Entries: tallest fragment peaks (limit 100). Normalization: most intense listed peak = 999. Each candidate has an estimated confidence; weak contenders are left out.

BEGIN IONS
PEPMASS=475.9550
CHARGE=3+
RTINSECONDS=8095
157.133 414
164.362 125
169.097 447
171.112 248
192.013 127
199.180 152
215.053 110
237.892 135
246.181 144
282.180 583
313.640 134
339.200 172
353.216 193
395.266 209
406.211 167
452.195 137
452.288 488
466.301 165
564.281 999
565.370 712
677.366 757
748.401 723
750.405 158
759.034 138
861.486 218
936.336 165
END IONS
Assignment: VAIPALLALSAC[Carbamidomethyl]VK - very strong, 99%
Modifications: carbamidomethylation on C12
Share of listed intensity explained: 75%
Cleavages seen: 8 of 13
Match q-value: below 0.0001
Protein: Glutamate synthase [NADPH] large chain (gltB, O67512)
Organism: Aquifex aeolicus
Residues the ladder does not order: V1-A2, I3-A5, S10-A11, V13-K14
Peak assignments: 169.097: int PA | 171.112: b2 | 246.181: y2 | 282.180: int AIP | 353.216: int AIPA | 395.266: int IPAL | 406.211: y3 | 452.288: b5 | 466.301: int PALLA | 564.281: y5 | 565.370: b6 | 677.366: y6 | 748.401: y7 | 861.486: y8

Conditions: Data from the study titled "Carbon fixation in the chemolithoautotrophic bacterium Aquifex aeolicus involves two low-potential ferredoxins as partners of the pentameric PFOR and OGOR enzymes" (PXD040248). The specimen is from Aquifex aeolicus. Experimental condition: strain: VF5; material: cells; medium: SME mineral medium with H2/CO2 and thiosulfate; time: late exponential phase; extract: soluble fraction. Proteolysis was carried out with trypsin. Spectra were recorded on Q Exactive using HCD fragmentation.